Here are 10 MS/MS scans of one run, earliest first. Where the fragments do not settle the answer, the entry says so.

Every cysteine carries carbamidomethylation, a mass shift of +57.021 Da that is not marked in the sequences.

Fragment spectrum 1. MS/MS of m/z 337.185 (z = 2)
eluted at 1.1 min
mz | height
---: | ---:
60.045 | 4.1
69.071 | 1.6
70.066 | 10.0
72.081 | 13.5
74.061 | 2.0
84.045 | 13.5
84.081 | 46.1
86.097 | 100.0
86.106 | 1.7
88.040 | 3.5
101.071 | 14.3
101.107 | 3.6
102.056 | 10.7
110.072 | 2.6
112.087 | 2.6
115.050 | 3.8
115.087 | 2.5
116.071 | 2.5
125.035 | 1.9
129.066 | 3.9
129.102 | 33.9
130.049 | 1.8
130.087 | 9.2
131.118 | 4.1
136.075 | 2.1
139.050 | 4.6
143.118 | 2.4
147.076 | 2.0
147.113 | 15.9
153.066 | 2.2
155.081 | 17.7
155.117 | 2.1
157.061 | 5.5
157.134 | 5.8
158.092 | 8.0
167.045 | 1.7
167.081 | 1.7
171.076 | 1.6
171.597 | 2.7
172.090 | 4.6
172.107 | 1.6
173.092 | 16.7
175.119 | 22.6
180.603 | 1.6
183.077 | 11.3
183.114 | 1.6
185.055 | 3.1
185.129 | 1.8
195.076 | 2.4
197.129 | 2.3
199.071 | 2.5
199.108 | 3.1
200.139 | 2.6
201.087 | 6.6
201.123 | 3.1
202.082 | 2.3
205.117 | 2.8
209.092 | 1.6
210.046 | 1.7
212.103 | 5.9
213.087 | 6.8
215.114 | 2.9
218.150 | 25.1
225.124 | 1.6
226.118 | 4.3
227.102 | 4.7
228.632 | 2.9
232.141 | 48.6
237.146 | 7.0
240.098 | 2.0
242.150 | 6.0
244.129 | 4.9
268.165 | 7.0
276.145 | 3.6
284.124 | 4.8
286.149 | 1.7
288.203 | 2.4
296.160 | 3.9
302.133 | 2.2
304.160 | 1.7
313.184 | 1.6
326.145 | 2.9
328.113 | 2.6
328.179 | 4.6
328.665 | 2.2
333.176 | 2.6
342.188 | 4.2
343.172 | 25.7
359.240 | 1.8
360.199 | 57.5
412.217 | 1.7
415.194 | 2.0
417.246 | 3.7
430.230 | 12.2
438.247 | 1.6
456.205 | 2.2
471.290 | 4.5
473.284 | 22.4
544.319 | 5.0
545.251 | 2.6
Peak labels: none
Best match: none found
Measured neutral mass: 672.355 Da

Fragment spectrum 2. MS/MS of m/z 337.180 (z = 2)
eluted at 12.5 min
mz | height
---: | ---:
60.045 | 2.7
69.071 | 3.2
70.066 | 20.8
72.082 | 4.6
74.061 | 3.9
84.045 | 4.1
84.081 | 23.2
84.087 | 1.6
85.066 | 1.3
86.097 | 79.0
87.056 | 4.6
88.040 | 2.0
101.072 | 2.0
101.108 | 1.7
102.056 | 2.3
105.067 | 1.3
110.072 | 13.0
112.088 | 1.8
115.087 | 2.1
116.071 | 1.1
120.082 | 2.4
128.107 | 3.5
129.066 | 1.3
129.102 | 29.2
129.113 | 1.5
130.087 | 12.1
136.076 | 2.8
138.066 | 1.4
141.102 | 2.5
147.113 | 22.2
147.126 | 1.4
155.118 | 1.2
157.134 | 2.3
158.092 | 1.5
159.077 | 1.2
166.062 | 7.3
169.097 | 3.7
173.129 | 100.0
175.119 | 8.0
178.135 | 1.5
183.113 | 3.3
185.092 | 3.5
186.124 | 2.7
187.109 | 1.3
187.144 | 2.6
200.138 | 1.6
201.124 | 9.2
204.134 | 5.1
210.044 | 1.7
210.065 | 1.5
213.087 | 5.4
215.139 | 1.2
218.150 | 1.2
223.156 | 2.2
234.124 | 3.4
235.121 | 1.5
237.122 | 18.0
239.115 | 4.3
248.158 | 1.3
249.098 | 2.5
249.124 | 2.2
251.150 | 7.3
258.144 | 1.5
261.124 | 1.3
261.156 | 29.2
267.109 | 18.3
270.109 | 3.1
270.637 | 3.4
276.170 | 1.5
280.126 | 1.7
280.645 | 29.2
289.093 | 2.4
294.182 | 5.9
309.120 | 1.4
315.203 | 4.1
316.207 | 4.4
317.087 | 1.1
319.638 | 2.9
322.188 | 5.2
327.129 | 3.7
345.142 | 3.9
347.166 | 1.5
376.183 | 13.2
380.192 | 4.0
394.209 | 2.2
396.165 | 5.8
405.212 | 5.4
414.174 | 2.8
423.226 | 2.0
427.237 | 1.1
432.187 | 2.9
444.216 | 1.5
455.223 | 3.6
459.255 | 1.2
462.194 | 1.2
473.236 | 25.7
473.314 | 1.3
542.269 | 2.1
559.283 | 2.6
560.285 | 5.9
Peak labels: none
Best match: unidentified
Measured neutral mass: 672.345 Da

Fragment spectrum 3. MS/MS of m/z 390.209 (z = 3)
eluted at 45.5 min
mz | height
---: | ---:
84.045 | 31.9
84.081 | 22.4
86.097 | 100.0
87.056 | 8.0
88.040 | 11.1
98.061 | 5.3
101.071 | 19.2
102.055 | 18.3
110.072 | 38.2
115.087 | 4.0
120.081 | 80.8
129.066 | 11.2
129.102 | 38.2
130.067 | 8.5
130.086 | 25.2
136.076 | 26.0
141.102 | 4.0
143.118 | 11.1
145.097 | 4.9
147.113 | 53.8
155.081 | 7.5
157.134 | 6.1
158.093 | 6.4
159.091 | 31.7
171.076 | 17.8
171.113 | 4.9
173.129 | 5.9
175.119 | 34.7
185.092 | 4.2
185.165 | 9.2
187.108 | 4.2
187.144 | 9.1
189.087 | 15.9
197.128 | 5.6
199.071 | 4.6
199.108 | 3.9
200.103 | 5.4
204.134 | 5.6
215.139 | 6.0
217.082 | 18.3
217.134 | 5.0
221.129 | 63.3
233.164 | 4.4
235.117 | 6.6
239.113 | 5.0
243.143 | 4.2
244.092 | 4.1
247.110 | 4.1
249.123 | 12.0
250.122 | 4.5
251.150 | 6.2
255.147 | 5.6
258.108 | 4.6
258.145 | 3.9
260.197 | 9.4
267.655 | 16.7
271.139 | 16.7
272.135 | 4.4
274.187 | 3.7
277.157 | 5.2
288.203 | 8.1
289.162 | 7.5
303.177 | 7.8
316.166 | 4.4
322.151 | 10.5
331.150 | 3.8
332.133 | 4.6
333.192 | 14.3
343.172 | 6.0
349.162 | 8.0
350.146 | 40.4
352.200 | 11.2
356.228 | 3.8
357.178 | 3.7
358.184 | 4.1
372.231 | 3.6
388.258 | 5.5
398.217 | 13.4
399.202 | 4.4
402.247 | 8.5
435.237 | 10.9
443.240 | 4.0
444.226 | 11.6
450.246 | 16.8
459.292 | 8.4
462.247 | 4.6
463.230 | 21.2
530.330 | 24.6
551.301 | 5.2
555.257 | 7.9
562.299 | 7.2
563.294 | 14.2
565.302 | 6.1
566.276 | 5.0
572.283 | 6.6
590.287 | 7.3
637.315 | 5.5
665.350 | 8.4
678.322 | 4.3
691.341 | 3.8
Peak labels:
* 147.11 = y1
* 333.19 = y2
* 590.29 = y4
* 129.10 = y1-H2O
* 130.09 = y1-NH3
* 316.17 = y2-NH3
* 443.24 = y3-H2O
* 444.23 = y3-NH3
* 572.28 = y4-H2O
* 349.16 = b3-H2O
* 350.15 = b3-NH3
* 462.25 = b4-H2O
* 463.23 = b4-NH3
* 562.30 = b5-NH3
* 691.34 = b6-NH3
* 101.07 = a1
* 352.20 = int. THL
* 357.18 = int. VEQ
* 84.05 = imm. E-H2O
* 84.08 = imm. K-NH3
* 86.10 = imm. L/I
* 102.06 = imm. E
* 110.07 = imm. H
* 159.09 = imm. W
Best match: QTHLVEQWK
Confidence in the match: favoured, 80%
Measured neutral mass: 1167.605 Da

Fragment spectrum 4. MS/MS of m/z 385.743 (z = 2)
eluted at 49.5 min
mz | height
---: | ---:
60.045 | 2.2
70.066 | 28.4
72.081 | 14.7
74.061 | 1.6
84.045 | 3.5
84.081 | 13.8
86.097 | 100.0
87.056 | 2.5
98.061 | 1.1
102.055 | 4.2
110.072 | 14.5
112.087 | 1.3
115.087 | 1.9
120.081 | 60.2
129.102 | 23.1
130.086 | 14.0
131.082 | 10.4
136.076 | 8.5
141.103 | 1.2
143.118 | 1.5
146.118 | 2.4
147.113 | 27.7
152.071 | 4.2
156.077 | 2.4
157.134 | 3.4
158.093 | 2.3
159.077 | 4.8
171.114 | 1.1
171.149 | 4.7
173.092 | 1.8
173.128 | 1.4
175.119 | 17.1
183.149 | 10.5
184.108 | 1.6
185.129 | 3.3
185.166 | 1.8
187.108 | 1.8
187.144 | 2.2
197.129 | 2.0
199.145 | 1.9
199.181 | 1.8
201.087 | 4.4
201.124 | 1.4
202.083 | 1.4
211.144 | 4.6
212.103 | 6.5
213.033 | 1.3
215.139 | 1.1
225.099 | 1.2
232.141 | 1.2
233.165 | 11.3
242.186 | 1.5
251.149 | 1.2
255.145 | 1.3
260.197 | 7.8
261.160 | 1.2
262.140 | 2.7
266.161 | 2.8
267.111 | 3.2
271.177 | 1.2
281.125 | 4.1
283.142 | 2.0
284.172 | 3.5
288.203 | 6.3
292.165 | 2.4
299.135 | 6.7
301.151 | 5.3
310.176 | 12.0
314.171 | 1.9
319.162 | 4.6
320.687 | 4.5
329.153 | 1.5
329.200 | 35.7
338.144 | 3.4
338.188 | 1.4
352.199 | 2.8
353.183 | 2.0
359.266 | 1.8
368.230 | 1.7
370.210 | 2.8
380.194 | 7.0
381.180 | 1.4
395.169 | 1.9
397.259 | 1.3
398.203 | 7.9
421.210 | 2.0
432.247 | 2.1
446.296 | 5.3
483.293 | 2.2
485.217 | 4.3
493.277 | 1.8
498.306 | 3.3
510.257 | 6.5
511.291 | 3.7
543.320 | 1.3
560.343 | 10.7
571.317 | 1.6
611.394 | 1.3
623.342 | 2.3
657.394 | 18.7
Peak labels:
* 147.11 = y1
* 260.20 = y2
* 359.27 = y3
* 446.30 = y4
* 560.34 = y5
* 657.39 = y6
* 329.20 = y6 2+
* 211.14 = b2
* 511.29 = b5
* 129.10 = y1-H2O
* 130.09 = y1-NH3
* 242.19 = y2-H2O
* 215.14 = y4-NH3 2+
* 320.69 = y6-NH3 2+
* 493.28 = b5-H2O
* 183.15 = a2
* 483.29 = a5
* 184.11 = int. PN-CO
* 187.11 = int. SV
* 202.08 = int. NS
* 212.10 = int. PN
* 281.13 = int. PNS-H2O
* 283.14 = int. NSV-H2O
* 299.14 = int. PNS
* 301.15 = int. NSV
* 398.20 = int. PNSV
* 60.05 = imm. S
* 70.07 = imm. P
* 72.08 = imm. V
* 84.08 = imm. K-NH3
* 86.10 = imm. L/I
* 87.06 = imm. N
Best match: LPNSVLK
Confidence in the match: probable, 95%
Chemical formula: C35H63N9O10 | Protein match: ABC transporter ced-7 (ced-7, P34358) | Species: Caenorhabditis elegans | Measured neutral mass: 769.471 Da

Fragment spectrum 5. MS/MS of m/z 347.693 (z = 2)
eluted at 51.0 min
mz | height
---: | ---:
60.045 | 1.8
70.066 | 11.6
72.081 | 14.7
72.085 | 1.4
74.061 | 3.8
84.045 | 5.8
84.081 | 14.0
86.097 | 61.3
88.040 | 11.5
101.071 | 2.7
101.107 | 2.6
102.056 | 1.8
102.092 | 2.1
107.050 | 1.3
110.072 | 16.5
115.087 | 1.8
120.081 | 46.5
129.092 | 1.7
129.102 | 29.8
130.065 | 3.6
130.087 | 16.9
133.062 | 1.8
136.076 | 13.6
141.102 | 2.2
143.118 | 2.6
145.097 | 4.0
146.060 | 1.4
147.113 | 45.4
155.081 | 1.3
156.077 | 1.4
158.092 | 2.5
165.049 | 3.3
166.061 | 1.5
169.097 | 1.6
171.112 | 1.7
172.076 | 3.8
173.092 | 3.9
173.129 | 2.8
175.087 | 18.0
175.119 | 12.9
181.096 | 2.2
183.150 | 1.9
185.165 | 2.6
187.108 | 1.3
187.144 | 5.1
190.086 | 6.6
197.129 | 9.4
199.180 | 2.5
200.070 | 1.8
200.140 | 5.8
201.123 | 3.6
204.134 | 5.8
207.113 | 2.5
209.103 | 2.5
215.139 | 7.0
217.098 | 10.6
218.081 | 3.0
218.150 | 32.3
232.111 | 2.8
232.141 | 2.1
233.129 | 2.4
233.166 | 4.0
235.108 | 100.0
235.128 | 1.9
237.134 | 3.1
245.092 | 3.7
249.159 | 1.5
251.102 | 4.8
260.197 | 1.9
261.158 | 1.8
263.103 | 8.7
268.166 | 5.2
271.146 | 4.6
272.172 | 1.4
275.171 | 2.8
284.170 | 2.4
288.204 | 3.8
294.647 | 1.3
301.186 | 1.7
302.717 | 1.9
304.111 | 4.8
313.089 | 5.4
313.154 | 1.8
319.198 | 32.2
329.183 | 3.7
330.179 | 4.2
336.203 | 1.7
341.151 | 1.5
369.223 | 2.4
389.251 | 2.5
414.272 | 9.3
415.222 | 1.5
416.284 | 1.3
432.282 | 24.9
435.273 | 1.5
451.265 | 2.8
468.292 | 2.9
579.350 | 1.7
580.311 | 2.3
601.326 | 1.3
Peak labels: none
Best match: none found
Measured neutral mass: 693.371 Da

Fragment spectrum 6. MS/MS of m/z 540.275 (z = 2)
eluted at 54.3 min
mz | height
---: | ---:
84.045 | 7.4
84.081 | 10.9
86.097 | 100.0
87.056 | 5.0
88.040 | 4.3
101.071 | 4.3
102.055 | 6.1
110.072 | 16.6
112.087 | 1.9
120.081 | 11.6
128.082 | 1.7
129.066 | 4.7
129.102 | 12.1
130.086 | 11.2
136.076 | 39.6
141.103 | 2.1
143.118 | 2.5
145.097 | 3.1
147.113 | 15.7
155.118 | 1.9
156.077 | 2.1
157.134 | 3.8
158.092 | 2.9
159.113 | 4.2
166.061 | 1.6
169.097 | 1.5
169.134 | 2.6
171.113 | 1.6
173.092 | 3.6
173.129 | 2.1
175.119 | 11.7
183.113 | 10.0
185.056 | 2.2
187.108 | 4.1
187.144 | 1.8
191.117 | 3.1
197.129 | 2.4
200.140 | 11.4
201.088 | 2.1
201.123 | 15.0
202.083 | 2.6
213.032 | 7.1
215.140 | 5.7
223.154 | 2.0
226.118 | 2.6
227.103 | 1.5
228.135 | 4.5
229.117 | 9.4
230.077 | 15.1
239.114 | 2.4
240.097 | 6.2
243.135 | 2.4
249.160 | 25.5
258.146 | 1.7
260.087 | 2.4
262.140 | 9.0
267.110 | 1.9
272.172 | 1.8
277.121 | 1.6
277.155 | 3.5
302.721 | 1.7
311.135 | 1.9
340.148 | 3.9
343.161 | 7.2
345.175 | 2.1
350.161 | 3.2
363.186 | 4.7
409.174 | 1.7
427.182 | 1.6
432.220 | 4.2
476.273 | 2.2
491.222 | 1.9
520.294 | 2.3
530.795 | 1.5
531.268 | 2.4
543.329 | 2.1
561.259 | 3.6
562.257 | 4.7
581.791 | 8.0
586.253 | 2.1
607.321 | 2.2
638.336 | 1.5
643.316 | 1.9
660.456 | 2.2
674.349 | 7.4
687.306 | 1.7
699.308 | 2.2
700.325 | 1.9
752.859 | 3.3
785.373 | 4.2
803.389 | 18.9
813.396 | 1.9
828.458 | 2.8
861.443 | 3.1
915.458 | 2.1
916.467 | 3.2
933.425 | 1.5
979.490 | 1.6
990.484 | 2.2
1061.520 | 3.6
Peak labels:
* 175.12 = y1
* 432.22 = y3
* 561.26 = y4
* 674.35 = y5
* 803.39 = y6
* 916.47 = y7
* 277.16 = b2
* 158.09 = y1-NH3
* 785.37 = y6-H2O
* 249.16 = a2
* 531.27 = precursor-H2O 2+
* 84.05 = imm. E-H2O
* 86.10 = imm. L/I
* 101.07 = imm. Q
* 102.06 = imm. E
* 112.09 = imm. R-NH3
* 136.08 = imm. Y
Best match: YIELEQER
Confidence in the match: favoured, 80%
Measured neutral mass: 1078.535 Da

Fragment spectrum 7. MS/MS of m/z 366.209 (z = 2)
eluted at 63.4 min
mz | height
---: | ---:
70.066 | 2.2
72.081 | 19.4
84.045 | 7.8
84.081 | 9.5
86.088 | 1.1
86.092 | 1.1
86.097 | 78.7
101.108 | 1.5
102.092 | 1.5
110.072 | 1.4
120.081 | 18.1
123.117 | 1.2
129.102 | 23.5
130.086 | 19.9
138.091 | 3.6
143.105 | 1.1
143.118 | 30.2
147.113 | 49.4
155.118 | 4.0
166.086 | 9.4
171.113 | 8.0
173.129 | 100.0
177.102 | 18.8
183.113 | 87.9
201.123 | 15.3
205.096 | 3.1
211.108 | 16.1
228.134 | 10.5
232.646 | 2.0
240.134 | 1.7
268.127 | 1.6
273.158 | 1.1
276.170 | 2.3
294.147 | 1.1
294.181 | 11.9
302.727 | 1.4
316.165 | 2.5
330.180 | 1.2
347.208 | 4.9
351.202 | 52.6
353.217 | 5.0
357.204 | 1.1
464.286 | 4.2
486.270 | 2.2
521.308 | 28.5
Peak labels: none
Best match: no peptide assigned
Measured neutral mass: 730.403 Da

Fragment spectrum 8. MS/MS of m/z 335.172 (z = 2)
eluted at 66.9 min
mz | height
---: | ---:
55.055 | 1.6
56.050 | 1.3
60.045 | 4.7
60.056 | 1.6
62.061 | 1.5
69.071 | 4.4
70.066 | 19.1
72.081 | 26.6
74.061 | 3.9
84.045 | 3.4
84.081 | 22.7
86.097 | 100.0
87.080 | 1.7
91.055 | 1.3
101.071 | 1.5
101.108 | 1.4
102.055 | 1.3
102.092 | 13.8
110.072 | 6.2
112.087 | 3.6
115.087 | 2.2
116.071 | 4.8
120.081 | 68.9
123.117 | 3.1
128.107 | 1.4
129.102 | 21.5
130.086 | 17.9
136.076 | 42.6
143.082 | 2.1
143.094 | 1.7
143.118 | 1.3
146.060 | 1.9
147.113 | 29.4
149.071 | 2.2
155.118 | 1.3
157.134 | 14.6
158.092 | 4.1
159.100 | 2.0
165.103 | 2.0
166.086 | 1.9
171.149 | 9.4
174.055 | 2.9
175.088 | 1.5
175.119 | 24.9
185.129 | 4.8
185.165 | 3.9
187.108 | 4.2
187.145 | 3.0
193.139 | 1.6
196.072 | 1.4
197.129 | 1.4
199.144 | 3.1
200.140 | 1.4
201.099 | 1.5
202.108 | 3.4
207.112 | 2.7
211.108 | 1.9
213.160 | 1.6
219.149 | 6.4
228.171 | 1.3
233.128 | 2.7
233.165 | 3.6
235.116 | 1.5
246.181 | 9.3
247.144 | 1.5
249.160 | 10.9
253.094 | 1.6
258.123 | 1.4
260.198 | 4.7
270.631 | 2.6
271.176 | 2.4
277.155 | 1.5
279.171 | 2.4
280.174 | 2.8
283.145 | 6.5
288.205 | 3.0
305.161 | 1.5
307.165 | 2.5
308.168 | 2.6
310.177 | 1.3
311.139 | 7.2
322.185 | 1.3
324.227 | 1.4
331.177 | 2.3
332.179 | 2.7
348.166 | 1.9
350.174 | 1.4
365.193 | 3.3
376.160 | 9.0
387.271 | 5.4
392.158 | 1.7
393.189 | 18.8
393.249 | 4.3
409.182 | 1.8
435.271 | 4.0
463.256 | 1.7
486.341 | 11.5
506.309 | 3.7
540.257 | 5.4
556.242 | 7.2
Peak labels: none
Best match: not identified
Measured neutral mass: 668.329 Da

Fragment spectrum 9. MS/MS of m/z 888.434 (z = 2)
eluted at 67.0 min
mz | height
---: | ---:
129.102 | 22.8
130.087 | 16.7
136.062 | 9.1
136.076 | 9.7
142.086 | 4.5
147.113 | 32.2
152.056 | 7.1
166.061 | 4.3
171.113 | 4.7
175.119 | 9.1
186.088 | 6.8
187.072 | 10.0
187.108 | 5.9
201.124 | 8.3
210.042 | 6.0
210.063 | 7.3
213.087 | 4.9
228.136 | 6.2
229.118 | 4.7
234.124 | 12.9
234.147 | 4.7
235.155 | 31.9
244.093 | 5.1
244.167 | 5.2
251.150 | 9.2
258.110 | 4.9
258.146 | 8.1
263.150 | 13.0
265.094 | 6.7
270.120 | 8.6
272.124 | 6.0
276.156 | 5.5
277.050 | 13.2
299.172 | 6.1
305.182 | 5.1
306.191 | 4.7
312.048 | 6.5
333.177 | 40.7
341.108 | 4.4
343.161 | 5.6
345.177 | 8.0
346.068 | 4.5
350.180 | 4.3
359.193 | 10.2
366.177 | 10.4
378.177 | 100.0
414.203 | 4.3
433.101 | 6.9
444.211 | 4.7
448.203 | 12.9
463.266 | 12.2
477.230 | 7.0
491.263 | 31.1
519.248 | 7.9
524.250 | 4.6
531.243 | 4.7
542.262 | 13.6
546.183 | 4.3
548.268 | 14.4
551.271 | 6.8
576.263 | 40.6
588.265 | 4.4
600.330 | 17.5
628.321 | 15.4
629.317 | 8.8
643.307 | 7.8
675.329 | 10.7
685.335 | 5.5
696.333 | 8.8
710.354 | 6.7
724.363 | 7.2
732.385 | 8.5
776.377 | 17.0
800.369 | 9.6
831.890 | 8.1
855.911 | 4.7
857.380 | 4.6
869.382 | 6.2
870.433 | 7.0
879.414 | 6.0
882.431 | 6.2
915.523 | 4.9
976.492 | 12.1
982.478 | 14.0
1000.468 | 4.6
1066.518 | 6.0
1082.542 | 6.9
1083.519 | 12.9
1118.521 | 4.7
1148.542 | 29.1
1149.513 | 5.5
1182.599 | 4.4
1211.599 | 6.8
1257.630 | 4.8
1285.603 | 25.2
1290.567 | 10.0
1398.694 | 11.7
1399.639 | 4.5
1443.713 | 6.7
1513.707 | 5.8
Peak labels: none
Best match: no reliable match
Measured neutral mass: 1774.853 Da

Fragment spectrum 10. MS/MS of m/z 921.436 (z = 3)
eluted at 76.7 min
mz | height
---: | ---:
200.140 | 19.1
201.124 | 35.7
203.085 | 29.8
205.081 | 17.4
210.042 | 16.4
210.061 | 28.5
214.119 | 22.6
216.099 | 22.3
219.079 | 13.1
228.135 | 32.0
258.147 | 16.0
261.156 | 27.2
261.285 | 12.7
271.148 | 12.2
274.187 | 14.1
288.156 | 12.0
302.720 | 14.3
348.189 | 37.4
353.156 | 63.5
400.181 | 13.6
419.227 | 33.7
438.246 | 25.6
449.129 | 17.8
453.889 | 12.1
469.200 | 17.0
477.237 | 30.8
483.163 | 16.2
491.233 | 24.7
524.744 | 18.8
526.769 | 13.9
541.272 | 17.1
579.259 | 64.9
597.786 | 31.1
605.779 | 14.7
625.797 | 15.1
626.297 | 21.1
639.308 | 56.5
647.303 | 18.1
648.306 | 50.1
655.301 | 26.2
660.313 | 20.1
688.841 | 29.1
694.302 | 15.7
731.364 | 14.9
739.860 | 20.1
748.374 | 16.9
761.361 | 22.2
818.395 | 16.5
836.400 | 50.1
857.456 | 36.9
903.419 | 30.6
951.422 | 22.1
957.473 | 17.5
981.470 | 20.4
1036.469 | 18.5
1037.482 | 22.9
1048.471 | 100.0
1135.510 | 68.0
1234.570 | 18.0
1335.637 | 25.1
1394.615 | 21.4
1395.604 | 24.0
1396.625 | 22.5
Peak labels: none
Best match: no reliable match
Measured neutral mass: 2761.286 Da

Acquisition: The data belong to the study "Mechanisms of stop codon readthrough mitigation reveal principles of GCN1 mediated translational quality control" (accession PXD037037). The study covers Caenorhabditis elegans and Homo sapiens. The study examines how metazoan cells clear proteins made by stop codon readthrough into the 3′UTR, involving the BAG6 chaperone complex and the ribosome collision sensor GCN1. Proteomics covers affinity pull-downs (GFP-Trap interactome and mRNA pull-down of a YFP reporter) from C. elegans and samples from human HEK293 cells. Digested with trypsin. For these measurements the instrument was Q Exactive HF and fragmentation was done by HCD.